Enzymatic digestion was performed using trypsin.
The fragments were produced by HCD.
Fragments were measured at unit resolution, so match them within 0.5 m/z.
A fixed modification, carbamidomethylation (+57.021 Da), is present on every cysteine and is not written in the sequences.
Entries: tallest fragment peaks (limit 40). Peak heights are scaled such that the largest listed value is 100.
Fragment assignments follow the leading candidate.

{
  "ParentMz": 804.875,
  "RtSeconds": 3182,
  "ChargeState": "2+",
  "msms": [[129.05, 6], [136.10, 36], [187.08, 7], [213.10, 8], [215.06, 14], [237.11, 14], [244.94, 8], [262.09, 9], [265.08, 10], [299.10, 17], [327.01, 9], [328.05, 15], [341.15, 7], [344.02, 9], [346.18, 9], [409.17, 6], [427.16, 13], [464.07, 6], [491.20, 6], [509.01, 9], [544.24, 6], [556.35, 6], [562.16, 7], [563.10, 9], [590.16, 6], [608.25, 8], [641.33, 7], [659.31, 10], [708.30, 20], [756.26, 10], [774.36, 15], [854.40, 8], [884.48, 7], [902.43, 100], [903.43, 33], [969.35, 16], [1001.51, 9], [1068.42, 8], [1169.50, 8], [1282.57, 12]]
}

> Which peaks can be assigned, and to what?
y2 +DK = 262.09 | y4 +SD = 464.07 | y6 +PF = 708.30 | y8 +PP = 902.43 | y9 +V = 1001.51 | b2 +VD = 215.06 | b3 +E = 344.02 | b5 +TY = 608.25 | y1-H2O = 129.05 | y2-NH3 = 244.94 | y8-H2O = 884.48 | b4-H2O = 427.16 | b5-H2O = 590.16 | a2 = 187.08 | immonium Y = 136.10 | y8 13C = 903.43

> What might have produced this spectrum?
VDETYVPPPFSDDK
Estimated probability: 99%